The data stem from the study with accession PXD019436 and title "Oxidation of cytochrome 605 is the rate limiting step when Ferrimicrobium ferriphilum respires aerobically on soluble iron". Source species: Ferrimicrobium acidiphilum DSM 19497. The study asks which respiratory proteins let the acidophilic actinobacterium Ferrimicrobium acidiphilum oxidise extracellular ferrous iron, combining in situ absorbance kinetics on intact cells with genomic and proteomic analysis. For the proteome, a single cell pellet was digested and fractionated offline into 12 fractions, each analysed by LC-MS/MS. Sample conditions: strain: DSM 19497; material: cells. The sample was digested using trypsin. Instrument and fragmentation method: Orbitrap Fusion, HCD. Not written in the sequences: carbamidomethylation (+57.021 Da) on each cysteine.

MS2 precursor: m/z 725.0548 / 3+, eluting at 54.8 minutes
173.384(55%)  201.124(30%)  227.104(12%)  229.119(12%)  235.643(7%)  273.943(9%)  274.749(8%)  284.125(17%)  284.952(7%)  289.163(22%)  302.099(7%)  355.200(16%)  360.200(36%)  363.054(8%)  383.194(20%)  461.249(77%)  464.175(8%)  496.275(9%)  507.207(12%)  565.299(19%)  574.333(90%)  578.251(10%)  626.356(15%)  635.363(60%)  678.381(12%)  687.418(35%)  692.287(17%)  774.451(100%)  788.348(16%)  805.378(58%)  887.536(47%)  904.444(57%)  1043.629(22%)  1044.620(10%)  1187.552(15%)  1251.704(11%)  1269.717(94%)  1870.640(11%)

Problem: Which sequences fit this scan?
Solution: DLYDANLVPEGVLSLLTAGGR
Match confidence: confident, 99%

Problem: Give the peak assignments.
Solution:
* 289.163 = y(3) +GGR
* 360.200 = y(4) +A
* 461.249 = y(5) +T
* 574.333 = y(6) +L
* 687.418 = y(7) +L
* 774.451 = y(8) +S
* 887.536 = y(9) +L
* 1043.629 = y(11) +GV
* 1269.717 = y(13) +PE
* 635.363 = y(13)++
* 229.119 = b(2) +DL
* 507.207 = b(4) +YD
* 578.251 = b(5) +A
* 692.287 = b(6) +N
* 805.378 = b(7) +L
* 904.444 = b(8) +V
* 1187.552 = b(11) +PEG
* 1251.704 = y(13)-H2O
* 626.356 = y(13)-H2O++
* 788.348 = b(7)-NH3
* 201.124 = a(2)
* 227.104 = internal PE
* 284.125 = internal PEG
* 383.194 = internal VPEG

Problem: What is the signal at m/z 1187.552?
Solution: It is b(11) at m/z 1187.552: the first 11 residues (DLYDANLVPEG), charge 1+.